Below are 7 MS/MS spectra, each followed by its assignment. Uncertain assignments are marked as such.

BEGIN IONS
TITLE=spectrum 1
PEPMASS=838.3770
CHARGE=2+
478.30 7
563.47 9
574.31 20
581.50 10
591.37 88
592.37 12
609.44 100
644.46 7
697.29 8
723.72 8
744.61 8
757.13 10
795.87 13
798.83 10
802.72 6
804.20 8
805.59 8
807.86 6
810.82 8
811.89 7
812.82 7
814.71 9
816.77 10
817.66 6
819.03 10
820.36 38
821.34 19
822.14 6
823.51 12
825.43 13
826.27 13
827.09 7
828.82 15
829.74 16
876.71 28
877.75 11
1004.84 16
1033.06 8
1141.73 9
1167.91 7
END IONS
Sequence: unknown

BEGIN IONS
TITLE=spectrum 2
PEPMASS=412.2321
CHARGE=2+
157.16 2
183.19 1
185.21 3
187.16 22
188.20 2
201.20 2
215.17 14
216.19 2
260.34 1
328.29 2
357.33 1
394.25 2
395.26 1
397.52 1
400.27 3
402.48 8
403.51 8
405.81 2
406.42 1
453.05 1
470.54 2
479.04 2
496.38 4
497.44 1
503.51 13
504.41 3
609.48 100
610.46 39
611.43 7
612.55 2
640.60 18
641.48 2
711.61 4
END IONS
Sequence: unknown

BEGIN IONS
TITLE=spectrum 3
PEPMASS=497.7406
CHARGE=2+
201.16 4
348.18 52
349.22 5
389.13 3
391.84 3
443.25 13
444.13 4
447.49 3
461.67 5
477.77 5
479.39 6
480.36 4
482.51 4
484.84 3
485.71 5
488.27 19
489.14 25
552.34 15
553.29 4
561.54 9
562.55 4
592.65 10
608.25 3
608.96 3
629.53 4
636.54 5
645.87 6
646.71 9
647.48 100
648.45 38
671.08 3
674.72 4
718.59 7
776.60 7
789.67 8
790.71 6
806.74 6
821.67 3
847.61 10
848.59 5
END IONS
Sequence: LSELGFAEE
P(correct): 0.50
Ion assignments:
348.18 y3
552.34 y5
201.16 b2
443.25 b4
647.48 b6
718.59 b7
847.61 b8
482.51 b5-H2O
629.53 b6-H2O
489.14 p-H2O^2+
444.13 b4 M+1
553.29 y5 M+1
648.45 b6 M+1
848.59 b8 M+1

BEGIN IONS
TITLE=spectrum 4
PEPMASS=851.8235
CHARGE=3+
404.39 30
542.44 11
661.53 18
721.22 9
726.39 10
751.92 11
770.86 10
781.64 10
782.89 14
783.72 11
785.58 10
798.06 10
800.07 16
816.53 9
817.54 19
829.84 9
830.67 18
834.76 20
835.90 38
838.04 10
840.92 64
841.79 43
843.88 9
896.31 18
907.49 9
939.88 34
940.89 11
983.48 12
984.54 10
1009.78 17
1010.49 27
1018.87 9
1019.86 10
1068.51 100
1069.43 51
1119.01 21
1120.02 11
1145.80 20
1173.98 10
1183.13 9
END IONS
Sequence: no reliable match

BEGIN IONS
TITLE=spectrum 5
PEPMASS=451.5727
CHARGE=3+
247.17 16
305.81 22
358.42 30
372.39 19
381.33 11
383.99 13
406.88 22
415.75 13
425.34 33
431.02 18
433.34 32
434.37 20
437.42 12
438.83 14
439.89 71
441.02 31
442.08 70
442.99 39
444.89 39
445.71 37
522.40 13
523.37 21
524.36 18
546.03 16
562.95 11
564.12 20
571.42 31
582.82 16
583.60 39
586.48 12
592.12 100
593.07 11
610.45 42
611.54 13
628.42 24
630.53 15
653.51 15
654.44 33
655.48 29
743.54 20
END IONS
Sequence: GLSKDELSAASFK
P(correct): 0.55
Ion assignments:
381.33 y3
523.37 y5
610.45 y6
305.81 y6^2+
592.12 y11^2+
630.53 b6
743.54 b7
372.39 b7^2+
415.75 b8^2+
406.88 b8-H2O^2+
611.54 y6 M+1

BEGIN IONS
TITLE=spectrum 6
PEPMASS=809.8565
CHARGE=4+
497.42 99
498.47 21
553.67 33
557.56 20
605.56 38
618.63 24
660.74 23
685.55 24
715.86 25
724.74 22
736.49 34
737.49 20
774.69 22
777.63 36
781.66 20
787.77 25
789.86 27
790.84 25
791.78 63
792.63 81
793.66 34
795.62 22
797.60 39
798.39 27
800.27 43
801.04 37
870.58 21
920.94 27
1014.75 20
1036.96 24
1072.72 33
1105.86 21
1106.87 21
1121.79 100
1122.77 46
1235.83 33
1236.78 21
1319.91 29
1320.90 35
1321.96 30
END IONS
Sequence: unassigned

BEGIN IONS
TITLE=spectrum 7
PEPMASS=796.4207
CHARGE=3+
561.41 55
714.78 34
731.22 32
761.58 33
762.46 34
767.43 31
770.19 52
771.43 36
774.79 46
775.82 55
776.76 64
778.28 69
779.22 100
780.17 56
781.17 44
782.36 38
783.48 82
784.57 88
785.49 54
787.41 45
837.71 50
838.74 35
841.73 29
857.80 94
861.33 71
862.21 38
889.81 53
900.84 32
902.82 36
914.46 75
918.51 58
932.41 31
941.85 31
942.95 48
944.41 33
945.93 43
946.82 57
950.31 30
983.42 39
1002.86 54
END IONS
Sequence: VVGFVTTGLEVGDYLYLGSLER
P(correct): 0.60
Ion assignments:
561.41 y5
950.31 y8
775.82 b15^2+

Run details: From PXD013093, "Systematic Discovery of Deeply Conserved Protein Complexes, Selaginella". Taxon: Selaginella moellendorffii. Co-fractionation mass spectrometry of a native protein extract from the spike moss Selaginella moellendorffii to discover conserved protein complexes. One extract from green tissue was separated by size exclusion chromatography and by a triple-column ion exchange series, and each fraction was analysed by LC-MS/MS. Protease for the digest: trypsin. Recorded on Orbitrap Fusion Lumos. Fragment tolerance: 0.5 m/z.